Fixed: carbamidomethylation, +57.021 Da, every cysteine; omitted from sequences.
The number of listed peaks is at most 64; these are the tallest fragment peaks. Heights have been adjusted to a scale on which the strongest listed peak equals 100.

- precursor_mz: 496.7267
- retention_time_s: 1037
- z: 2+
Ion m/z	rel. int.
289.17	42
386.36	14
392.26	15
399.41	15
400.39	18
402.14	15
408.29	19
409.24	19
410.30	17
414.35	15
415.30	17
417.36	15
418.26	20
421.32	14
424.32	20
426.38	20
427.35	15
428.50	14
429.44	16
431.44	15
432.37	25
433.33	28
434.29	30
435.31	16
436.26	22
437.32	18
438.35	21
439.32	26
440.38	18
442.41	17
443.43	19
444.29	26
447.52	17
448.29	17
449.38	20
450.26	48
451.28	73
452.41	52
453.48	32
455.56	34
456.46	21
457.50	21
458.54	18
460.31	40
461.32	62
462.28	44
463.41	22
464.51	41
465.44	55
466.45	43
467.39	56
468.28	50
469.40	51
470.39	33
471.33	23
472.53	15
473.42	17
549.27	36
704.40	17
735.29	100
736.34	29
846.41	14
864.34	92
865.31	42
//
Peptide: KEGEMENR
P(correct): 0.99
Monoisotopic mass: 991.4393 Da; Error: -0.4 ppm; Share of listed intensity explained: 21%; Cleavages seen: 5 of 7; From protein: C2 domain-containing protein (TCDM_11424, V5B4V3); Precursor neutral mass: 991.439 Da
Explained peaks:
  289.17 y2
  418.26 y3
  549.27 y4
  735.29 y6
  864.34 y7
  444.29 b4
  736.34 y6 13C
  865.31 y7 13C

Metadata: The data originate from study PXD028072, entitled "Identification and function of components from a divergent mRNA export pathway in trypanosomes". Source organism: Trypanosoma cruzi Dm28c. Experimental condition: strain: Dm28c; genotype: wild type. Proteins were cut into peptides with trypsin. Measured on LTQ Orbitrap XL ETD. Expect fragment mass errors of up to 0.5 m/z.